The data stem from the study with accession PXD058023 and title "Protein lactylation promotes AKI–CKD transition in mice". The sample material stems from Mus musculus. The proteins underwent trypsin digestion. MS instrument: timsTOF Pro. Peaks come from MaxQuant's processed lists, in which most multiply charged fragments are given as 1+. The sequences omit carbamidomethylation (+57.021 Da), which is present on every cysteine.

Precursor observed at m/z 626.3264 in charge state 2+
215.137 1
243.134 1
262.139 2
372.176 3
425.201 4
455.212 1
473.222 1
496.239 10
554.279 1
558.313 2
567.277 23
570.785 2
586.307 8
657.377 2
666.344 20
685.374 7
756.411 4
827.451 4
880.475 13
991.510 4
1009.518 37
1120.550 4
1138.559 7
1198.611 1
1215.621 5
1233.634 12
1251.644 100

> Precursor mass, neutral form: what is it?
1250.638 Da. Working: subtract the proton mass 1.00728 from the m/z, then multiply by 2.

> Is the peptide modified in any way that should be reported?
Yes, this peptide carries hydroxyisobutyrylation on K4.

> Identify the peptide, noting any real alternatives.
LEEK[hydroxyisobutyryl]VAAYDK
Reliability: 90%

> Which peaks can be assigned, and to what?
215.137 (a2+) | 243.134 (b2+) | 262.139 (y2+) | 372.176 (b3+) | 425.201 (y3+) | 455.212 (internal-EEK[hydroxyisobutyryl]-H2O) | 473.222 (internal-EEK[hydroxyisobutyryl]) | 496.239 (y4+) | 558.313 (a4+) | 567.277 (y5+) | 586.307 (b4+) | 657.377 (a5+) | 666.344 (y6+) | 685.374 (b5+) | 756.411 (b6+) | 827.451 (b7+) | 880.475 (y7+) | 991.510 (y8-H2O+) | 1009.518 (y8+) | 1120.550 (y9-H2O+) | 1138.559 (y9+) | 1251.644 (p+)